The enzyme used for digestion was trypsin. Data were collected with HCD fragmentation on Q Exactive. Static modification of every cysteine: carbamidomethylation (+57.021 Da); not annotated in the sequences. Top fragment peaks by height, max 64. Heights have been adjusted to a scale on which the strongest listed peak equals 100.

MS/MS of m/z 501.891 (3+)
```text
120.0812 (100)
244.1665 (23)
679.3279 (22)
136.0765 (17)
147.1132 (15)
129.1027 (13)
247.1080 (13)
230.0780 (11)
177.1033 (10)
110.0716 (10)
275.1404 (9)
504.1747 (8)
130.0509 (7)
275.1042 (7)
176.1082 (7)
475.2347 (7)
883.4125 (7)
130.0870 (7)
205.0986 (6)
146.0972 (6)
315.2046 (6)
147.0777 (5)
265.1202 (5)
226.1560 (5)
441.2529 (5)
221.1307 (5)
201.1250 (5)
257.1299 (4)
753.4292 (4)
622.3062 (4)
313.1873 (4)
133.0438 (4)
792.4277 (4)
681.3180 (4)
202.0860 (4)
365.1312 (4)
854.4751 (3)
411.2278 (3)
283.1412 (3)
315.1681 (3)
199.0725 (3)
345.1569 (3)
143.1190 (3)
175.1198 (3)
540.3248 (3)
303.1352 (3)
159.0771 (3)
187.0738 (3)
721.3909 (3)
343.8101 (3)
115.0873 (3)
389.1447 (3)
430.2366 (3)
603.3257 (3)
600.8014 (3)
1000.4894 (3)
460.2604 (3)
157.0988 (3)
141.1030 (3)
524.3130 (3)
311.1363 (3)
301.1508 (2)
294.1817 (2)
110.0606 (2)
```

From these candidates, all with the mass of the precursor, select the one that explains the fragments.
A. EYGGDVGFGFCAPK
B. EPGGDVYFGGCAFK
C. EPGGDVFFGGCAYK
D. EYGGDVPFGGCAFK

Choice A, EYGGDVGFGFCAPK. The matched b and y ions number 7 for A, 2 for B, 1 for C and 3 for D.

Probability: 99%
Identified fragments:
120.0812 imm(F)
244.1665 y2
679.3279 y6
136.0765 imm(Y)
147.1132 y1
129.1027 y1-H2O
230.0780 int(GGD)
177.1033 int(GF-CO)
504.1747 b5-H2O
275.1042 b2-H2O
475.2347 y4
883.4125 y8
130.0870 y1-NH3
205.0986 int(GF)
315.2046 y3
265.1202 a2
226.1560 y2-H2O
622.3062 y5
133.0438 imm(C(cam))
365.1312 int(GFC)
389.1447 b4-H2O
157.0988 int(VG)